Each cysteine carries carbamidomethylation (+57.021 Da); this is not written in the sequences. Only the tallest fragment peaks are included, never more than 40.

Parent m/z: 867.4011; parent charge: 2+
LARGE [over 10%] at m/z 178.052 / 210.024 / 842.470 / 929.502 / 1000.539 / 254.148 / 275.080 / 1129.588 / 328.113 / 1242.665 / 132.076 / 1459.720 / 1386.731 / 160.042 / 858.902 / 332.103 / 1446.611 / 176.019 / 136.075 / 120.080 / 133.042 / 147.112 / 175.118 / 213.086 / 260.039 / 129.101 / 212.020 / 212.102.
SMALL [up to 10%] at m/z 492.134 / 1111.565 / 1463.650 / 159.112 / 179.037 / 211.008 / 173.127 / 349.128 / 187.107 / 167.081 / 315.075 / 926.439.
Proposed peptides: {"NCGCLEASPSLEQLR": "99%"}
Modified residues: only the fixed ones
Precursor error: +0.2 ppm
Intensity explained: 42%
From protein: Arginine--tRNA ligase, cytoplasmic (Rars1, Q9D0I9)
Measured neutral mass: 1732.788 Da
Order not fixed by the main ion series: N1-C2, P9-Q13
Assigned peaks: 842.470 is y7; 929.502 is y8; 1000.539 is y9; 275.080 is b2; 1129.588 is y10; 1242.665 is y11; 1459.720 is y13; 332.103 is b3; 1446.611 is b13; 133.042 is immonium C(cam); 175.118 is y1; 492.134 is b4; 1111.565 is y10-H2O; 315.075 is b3-NH3

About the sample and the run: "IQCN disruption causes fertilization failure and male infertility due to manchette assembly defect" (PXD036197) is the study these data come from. Sample organism: Mus musculus. The study examines how loss of the IQ-motif protein IQCN causes sperm head defects and fertilization failure. Calmodulin was immunoprecipitated from testes of wild-type and Iqcn knockout mice (two per group) and co-precipitated proteins were quantified label-free by LC-MS to find calmodulin-binding proteins altered by IQCN loss. Recorded for this sample: strain: C57BL/6J; material: testis; time: 8 weeks of age; extract: calmodulin immunoprecipitation eluate. The peptides result from digestion with trypsin. The spectra were recorded on Q Exactive HF. Processing: isotope clusters collapsed and converted to charge 1; other peaks left as measured.